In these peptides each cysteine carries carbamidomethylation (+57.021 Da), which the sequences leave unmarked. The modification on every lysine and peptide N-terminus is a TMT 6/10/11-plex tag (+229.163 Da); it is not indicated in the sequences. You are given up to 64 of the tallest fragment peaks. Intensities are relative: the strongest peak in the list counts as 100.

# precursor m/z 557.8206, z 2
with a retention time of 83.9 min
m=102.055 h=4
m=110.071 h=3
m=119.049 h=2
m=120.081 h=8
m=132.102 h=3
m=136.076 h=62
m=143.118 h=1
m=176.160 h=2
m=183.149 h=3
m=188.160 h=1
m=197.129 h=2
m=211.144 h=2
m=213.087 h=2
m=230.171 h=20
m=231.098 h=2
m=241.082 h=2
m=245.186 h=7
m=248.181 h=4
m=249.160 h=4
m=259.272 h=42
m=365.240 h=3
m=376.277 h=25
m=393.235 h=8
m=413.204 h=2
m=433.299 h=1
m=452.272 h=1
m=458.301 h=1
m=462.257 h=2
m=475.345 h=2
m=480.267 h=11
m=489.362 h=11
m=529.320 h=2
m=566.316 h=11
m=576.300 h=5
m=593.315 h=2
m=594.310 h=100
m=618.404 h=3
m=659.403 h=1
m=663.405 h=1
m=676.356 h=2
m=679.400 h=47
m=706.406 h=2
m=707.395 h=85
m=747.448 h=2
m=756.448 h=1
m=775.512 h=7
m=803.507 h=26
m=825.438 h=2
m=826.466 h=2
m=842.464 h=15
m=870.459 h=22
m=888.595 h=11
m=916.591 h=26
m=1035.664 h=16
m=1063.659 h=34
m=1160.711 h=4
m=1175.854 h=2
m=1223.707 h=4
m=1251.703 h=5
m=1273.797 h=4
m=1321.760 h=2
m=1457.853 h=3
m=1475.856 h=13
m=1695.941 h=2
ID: YSNLYLL
Certainty: firm, 99%
Modified residues: only the fixed ones; Calculated mass: 1113.6273 Da; Mass error: -0.6 ppm; Share of listed intensity explained: 57%; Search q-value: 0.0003; Protein: Carboxypeptidase 1 (ypwA, P50848); Protein positions: 495-501; Species: Bacillus subtilis; Precursor neutral mass: 1113.627 Da
Labelled peaks: y1 (132.102), y2 (245.186), b1 (393.235), b2 (480.267), b3 (594.310), b4 (707.395), b5 (870.459), b2-H2O (462.257), b3-H2O (576.300), a1 (365.240), a2 (452.272), a3 (566.316), a4 (679.400), a5 (842.464), imm. Y (136.076), cleaved tag (230.171)

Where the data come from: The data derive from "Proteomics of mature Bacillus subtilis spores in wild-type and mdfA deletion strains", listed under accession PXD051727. The sample was obtained from Bacillus subtilis PY79. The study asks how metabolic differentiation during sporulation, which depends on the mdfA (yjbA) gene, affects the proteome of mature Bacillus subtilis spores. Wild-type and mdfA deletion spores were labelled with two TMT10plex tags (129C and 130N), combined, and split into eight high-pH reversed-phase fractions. Conditions of this sample: strain: PY79; material: mature spores; extract: high pH reversed-phase peptide fraction; fraction: 4. Digestion enzyme: trypsin. Spectra from Orbitrap Fusion.